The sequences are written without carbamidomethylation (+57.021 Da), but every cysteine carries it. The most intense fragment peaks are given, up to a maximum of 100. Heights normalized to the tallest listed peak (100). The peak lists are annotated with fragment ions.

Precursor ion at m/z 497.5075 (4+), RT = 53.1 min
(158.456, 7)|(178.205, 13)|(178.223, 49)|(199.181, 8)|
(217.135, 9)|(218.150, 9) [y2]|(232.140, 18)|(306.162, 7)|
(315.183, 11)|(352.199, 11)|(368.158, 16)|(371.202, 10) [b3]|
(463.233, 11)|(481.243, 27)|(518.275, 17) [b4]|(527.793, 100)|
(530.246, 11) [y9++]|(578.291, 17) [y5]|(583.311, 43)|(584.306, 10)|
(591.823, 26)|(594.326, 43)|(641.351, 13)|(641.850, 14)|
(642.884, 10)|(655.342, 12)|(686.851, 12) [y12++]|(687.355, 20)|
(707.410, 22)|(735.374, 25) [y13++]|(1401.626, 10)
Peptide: AGK[GG]FPSLLTHNENM[Oxidation]VAK (90%)
Formula: C86H139N25O27S; Calculated mass: 1985.9993 Da; Mass error: +0.8 ppm; Explained intensity: 17%; Cleavages seen: 6 of 16; Protein: Large ribosomal subunit protein uL1 (RPL10A, P62906); Organism: Homo sapiens; Order taken from the database: A1-K3, S6-L8, T9-E12, N13-V15, A16-K17

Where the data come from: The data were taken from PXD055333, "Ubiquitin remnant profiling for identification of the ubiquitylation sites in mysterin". Species of origin: Homo sapiens. Conditions of this sample: strain: HEK293T; material: cells; genotype: mysterin RING finger and RZ finger mutant (H4014N/H4509A) overexpression; extract: K-ε-GG ubiquitin remnant peptide enrichment. Digested with trypsin. Spectra were acquired by HCD fragmentation; the instrument was Orbitrap Fusion Lumos.